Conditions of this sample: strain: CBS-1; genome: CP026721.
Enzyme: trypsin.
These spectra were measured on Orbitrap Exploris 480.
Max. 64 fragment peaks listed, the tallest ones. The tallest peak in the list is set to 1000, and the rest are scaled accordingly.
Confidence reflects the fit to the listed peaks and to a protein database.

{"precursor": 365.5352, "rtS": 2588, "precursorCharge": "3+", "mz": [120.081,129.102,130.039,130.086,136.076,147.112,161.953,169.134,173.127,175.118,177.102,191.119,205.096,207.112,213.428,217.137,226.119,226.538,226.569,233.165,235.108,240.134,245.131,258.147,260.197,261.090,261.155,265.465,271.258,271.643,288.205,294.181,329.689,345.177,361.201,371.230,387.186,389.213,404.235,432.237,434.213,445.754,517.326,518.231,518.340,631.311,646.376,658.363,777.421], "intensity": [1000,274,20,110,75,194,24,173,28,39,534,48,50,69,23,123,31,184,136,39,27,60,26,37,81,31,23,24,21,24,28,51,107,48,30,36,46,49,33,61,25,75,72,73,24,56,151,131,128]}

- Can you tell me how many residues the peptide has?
  Peptide length = 9 residues.

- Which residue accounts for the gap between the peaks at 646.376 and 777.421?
  Peak-to-peak difference 131.045; matches methionine (M), residue mass 131.040.

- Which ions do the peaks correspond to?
  Imm-F at 120.081; a2 at 177.102; y1-H2O at 129.102; y1 at 147.112; y5 at 646.376; y6 at 777.421; internal LM-CO at 217.137; y1-NH3 at 130.086; y2 at 260.197; y7^2 at 445.754; internal MEKE at 518.231; b2 at 205.096; y6^2 at 389.213; internal EKE at 387.186; y3-H2O at 371.230; internal ME at 261.090; internal LM at 245.131

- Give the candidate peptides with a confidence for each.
    GFLMEKEIK: 0.99

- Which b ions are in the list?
  b2.